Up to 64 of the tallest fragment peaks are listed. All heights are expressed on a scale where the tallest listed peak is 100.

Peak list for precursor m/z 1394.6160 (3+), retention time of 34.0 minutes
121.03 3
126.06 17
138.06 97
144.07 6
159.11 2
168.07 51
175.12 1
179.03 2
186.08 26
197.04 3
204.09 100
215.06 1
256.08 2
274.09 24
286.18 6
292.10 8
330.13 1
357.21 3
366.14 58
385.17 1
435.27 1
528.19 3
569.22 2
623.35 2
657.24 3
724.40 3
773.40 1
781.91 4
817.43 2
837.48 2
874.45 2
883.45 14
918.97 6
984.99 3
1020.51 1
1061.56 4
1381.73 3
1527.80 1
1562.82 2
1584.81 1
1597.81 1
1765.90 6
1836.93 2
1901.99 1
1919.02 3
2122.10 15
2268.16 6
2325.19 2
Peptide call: SVVAPATDGGLN[Glycan:HexNAc5Hex5Fuc1NeuAc1]LTSTFLR (strong, 90%)
Chemical formula: C171H281N29O90
Theoretical neutral mass: 4180.8303 Da
Intensity explained: 86%
Backbone bonds with an ion: 7 of 18
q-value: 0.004
Protein match: Prostaglandin-H2 D-isomerase (PTGDS, P41222)
Location: 67-85
Organism: Homo sapiens
Precursor neutral mass: 4180.826 Da
Stretches of unproven order: S1-V3, P5-N12, S15-T16, F17-L18
Ion assignments:
138.06	HexNAc fragment
144.07	HexNAc fragment
159.11	a2
168.07	HexNAc-2H2O
175.12	y1
186.08	HexNAc-H2O
204.09	HexNAc
274.09	NeuAc-H2O
286.18	b3
292.10	NeuAc
357.21	b4
366.14	HexHexNAc
385.17	internal-PATD
435.27	y3
528.19	Hex2HexNAc
623.35	y5
657.24	HexHexNAcNeuAc
724.40	y6
773.40	y15-NH3++
781.91	y15++
817.43	y16++
837.48	y7
1061.56	Y1++
1562.82	y15
1919.02	Y0
2122.10	Y1
2268.16	Y1+Fuc
2325.19	Y2

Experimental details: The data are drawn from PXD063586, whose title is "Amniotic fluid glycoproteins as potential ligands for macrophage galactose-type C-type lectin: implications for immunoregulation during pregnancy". Derived from Homo sapiens. The study tests whether human amniotic fluid glycoproteins bind the macrophage galactose-type C-type lectin (MGL, CLEC10A), a possible immunoregulatory route during pregnancy. Amniotic fluid proteins were isolated by MGL pull-down and by the GalNAc-binding lectins WFL and VVL, and identified by LC-MS/MS. MGL-isolated proteins were also separated by gel into fractions. The proteins were cleaved with trypsin. Measured on Orbitrap Exploris 480.